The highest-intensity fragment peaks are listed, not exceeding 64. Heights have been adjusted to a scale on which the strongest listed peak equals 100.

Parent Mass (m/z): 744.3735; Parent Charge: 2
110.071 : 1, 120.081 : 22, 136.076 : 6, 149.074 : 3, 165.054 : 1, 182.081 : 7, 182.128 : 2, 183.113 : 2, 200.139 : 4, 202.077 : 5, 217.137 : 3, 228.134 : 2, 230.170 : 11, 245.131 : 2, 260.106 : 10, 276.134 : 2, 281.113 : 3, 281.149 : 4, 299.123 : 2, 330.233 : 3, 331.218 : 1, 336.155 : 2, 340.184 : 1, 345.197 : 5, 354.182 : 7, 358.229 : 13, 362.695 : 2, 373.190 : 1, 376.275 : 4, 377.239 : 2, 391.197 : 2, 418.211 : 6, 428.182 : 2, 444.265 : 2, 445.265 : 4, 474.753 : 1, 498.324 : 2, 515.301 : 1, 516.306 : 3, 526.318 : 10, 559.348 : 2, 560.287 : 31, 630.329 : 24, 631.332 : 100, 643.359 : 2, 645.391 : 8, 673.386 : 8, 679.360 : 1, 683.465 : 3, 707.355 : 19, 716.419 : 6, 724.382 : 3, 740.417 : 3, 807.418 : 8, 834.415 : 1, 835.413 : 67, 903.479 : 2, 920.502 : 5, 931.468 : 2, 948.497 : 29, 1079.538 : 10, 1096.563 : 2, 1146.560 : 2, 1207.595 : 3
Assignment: [TMT6plex]-TNDFQIMQVY [0.99]
Modifications: a TMT 6/10/11-plex tag on the N-terminus
Precursor mass error: -0.3 ppm
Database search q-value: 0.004
Cleavage: one end was not made by the enzyme
Residues the ladder does not order: none
Ions assigned: 835.413 (b5) | 560.287 (b3) | 948.497 (b6) | 120.081 (F immonium) | 707.355 (b4) | 230.170 (tag ion) | 1079.538 (b7) | 260.106 (internal-MQ) | 807.418 (a5) | 182.081 (y1) | 136.076 (Y immonium) | 920.502 (a6) | 281.149 (y2) | 445.265 (b2) | 200.139 (internal-QV-CO) | 1207.595 (b8) | 217.137 (internal-IM-CO) | 228.134 (internal-QV) | 245.131 (internal-IM) | 931.468 (b6-NH3) | 276.134 (internal-FQ) | 391.197 (y3-H2O) | 679.360 (a4) | 331.218 (b1) | 373.190 (internal-QIM)

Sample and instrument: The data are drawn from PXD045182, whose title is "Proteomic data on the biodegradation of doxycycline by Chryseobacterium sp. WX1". The sample was sourced from Chryseobacterium sp. P567. The sample: strain: WX1; material: cells; time: 24 h; medium: doxycycline degradation medium. The protease used was trypsin. The measurements used Orbitrap Exploris 480 as the mass spectrometer and HCD for fragmentation.